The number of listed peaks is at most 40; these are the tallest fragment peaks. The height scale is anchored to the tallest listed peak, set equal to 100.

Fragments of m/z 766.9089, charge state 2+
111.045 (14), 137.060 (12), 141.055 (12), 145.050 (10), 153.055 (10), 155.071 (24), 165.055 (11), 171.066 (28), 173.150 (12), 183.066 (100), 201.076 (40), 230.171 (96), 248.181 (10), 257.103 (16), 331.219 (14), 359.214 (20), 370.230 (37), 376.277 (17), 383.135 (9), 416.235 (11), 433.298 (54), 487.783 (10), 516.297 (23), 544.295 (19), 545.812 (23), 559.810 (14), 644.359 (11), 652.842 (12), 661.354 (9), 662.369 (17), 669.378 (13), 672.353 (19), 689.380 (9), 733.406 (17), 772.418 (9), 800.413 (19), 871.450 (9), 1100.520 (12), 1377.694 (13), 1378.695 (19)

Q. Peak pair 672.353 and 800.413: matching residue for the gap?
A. The match is glutamine (Q): gap 128.060, residue mass 128.059.

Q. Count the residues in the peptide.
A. A total of 11 residues.

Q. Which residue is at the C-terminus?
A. Lysine, written K.

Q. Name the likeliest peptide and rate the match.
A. {"[TMT6plex]-Q[Deamidated]GQQQAGGDGK[TMT6plex]": "99%"}

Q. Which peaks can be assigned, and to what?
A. 230.171 (intact tag) | 433.298 (y2+) | 516.297 (a3+) | 359.214 (b1+) | 544.295 (b3+) | 672.353 (b4+) | 800.413 (b5+) | 662.369 (y5+) | 376.277 (y1+) | 733.406 (y6+) | 331.219 (a1+) | 1100.520 (b9+) | 416.235 (b2+) | 644.359 (y5-H2O+) | 871.450 (b6+) | 772.418 (a5+)

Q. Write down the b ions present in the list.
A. b1, b2, b3, b4, b5, b6 and b9.